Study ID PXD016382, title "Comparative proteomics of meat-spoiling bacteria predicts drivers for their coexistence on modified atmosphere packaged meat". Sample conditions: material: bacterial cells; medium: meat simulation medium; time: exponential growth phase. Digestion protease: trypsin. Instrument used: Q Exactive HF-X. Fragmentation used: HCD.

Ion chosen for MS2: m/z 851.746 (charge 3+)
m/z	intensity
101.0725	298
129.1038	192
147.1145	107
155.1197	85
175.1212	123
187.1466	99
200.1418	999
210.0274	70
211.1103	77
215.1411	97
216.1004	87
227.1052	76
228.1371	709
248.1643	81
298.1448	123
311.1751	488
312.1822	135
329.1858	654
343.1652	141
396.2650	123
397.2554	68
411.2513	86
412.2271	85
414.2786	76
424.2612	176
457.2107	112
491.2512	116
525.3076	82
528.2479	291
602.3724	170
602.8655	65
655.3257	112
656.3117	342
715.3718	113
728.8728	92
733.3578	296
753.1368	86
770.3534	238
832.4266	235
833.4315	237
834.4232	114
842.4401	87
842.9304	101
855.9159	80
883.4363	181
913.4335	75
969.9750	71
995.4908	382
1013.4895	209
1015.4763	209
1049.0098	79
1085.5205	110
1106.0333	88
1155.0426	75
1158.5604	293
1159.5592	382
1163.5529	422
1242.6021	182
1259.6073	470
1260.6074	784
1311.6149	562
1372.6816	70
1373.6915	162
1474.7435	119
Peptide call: (+57.02)-AVDNASIDGDKVPEAMIDEDVHR
Confidence in the match: uncertain
Assigned peaks:
* 175.12 = y1+
* 312.18 = y2+
* 411.25 = y3+
* 655.33 = y5+
* 770.35 = y6+
* 883.44 = y7+
* 1085.52 = y9+
* 1311.61 = y11+
* 656.31 = y11++
* 855.92 = y15++
* 913.43 = y16++
* 969.98 = y17++
* 1013.49 = y18++
* 1049.01 = y19++
* 1106.03 = y20++
* 1163.55 = y21++
* 228.14 = b2+
* 343.17 = b3+
* 457.21 = b4+
* 528.25 = b5+
* 1242.60 = b12+
* 1155.04 = y21-NH3++
* 101.07 = a1+
* 200.14 = a2+
* 227.11 = internal PE
* 298.14 = internal PEA